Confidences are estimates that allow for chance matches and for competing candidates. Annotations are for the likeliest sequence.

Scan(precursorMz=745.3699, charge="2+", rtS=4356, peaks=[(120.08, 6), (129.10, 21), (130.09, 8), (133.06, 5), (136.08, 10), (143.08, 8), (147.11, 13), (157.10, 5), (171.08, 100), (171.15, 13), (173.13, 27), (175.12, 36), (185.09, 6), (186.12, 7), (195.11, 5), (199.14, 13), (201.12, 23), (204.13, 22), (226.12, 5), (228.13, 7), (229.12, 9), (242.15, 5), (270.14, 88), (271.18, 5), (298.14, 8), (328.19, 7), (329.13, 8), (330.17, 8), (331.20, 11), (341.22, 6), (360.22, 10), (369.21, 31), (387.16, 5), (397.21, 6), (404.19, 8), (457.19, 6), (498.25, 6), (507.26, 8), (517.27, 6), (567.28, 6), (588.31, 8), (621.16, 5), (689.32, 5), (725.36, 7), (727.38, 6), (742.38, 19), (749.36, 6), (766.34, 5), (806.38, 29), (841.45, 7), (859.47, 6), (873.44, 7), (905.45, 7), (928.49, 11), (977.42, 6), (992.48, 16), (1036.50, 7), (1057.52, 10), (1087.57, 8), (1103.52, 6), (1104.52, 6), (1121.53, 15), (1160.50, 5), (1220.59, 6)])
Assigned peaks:
147.11	y1 +K
204.13	y2 +G
360.22	y4 +GV
507.26	y5 +M[Oxidation]
749.36	y7 +NQ
806.38	y8 +G
905.45	y9 +V
992.48	y10 +S
1121.53	y11 +E
1220.59	y12 +V
171.08	b1 +[Acetyl]-Q
270.14	b2 +V
369.21	b3 +V
498.25	b4 +E
129.10	y1-H2O
130.09	y1-NH3
186.12	y2-H2O
742.38	y8-CH4SO
841.45	y9-CH4SO
928.49	y10-CH4SO
1057.52	y11-CH4SO
1103.52	y11-H2O
567.28	b5-H2O
143.08	a1
242.15	a2
341.22	a3
157.10	internal VG
171.15	internal VV-CO
199.14	internal VV
201.12	internal VE-CO
229.12	internal VE
328.19	internal VVE
1104.52	y11-H2O isotope
Best candidate: [Acetyl]-QVVESVGNQM[Oxidation]GVGK
Confidence in the match: 90%
Not ruled out: n/a
Elemental formula: C61H104N18O23S
Theoretical neutral mass: 1488.7242 Da
Explained intensity: 68%
Cleavages seen: 11 of 13
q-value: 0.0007
Organism: Homo sapiens
Order taken from the database: N8-Q9, G11-V12

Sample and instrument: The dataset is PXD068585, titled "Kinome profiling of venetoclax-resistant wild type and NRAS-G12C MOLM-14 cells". organism=Homo sapiens. Sample conditions: strain: MOLM-14; material: cells; genotype: NRAS G12C; extract: multiplexed kinase inhibitor bead enrichment. The enzyme used for digestion was trypsin. The fragmentation method was HCD, and the measurements were made on Q Exactive HF.